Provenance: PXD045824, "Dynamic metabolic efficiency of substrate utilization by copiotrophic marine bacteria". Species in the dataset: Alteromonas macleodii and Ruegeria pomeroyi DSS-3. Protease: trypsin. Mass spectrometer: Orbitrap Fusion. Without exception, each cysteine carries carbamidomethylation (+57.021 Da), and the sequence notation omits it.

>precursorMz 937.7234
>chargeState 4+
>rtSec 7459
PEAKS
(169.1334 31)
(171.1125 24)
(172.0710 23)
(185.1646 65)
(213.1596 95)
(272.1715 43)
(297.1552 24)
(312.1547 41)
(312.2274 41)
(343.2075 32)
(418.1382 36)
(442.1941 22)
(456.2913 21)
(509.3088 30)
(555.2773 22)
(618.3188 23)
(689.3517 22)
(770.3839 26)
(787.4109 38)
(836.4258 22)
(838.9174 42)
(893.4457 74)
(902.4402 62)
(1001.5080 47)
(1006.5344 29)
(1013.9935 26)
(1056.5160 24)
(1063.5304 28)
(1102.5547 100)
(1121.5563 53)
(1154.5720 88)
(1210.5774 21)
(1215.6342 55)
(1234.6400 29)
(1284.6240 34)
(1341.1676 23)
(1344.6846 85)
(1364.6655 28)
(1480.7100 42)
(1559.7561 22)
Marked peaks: 1559.7561 y(14), 1056.5160 y(20)²⁺, 1154.5720 y(22)²⁺ +PV, 1284.6240 y(24)²⁺ +ME, 1341.1676 y(25)²⁺ +I, 213.1596 b(2) +VI, 312.2274 b(3) +V, 1215.6342 b(26)²⁺, 893.4457 y(8)-H2O, 1210.5774 y(23)-NH3²⁺, 509.3088 b(6)-H2O, 185.1646 a(2)
Peptide call: VIVAGSVGPTGEIMEPVGSLSHAAAVEMFHEQAEGLK (confidence 55%)
Measured neutral mass: 3746.864 Da